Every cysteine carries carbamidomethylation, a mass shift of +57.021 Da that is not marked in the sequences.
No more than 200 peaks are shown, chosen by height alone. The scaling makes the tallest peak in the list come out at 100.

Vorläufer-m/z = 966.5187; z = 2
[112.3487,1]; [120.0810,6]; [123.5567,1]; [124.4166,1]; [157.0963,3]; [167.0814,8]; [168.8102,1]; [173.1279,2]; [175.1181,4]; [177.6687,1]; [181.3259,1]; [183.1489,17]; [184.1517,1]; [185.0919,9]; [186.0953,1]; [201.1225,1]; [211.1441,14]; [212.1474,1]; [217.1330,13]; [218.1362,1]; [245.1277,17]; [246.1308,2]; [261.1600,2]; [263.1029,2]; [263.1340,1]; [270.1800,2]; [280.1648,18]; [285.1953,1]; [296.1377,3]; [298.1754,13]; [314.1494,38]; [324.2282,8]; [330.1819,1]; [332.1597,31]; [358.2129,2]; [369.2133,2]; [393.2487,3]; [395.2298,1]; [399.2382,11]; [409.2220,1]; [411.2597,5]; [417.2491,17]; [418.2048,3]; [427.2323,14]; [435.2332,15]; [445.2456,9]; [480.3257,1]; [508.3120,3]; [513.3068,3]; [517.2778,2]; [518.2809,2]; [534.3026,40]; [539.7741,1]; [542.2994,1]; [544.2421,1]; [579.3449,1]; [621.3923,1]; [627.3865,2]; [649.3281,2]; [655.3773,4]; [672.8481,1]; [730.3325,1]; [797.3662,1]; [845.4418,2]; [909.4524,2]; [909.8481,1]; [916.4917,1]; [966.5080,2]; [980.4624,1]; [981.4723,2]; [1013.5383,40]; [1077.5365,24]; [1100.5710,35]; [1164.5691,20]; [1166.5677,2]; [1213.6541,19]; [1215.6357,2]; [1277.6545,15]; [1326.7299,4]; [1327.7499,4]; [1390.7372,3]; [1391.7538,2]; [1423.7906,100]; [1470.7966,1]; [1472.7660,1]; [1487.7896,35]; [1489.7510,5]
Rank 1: FPSLPILSPALM(+15.99)DVPYR
Estimated probability: 0.99
Calculated monoisotopic mass: 1931.0227 Da
Precursor error: +0.1 ppm
Bond coverage: 12 of 16
Measured neutral mass: 1931.023 Da
Order not shown by the fragments: F1-P2, P9-A10, L11-M12, P15-Y16
Peak assignments: imm F = 120.0810, internal PS-CO = 157.0963, internal PS-H2O = 167.0814, internal SL-CO = 173.1279, y1+ = 175.1181, internal LP-CO = 183.1489, internal LP-CO isotope = 184.1517, internal PS = 185.0919, internal PS isotope = 186.0953, internal SL = 201.1225, internal LP = 211.1441, internal LP isotope = 212.1474, a2+ = 217.1330, a2+ isotope = 218.1362, b2+ = 245.1277, b2+ isotope = 246.1308, internal PSL-H2O = 280.1648, internal PSL = 298.1754, b3-H2O+ = 314.1494, internal LPI = 324.2282, b3+ = 332.1597, internal LSPA = 369.2133, internal PSLP = 395.2298, internal SLPI = 411.2597, a4+ = 417.2491, y3-NH3+ = 418.2048, b4-H2O+ = 427.2323, y3+ = 435.2332, b4+ = 445.2456, internal PSLPI = 508.3120, y4-NH3+ = 517.2778, y4+ = 534.3026, b5+ = 542.2994, internal PALM(+15.99)D = 544.2421, internal PILSPA = 579.3449, internal PSLPIL = 621.3923, a6+ = 627.3865, y5+ = 649.3281, b6+ = 655.3773, y7+ = 909.4524, y8-CH4SO+ = 916.4917, y9-CH4SO+ = 1013.5383, y9+ = 1077.5365, y10-CH4SO+ = 1100.5710, y10+ = 1164.5691, y11-CH4SO+ = 1213.6541, y11+ = 1277.6545, y12-CH4SO+ = 1326.7299, y12+ = 1390.7372, y13-CH4SO+ = 1423.7906, y13+ = 1487.7896

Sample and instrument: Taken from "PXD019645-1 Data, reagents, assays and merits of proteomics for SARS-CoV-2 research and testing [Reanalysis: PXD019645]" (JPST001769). Cell line proteomes, likely fractionated for deep coverage and in part stable isotope labelled; LC-MS/MS on Orbitrap Fusion Lumos; reprocessed with MaxQuant. Enzyme: trypsin. The mass spectrometer used for acquisition was Orbitrap Fusion Lumos.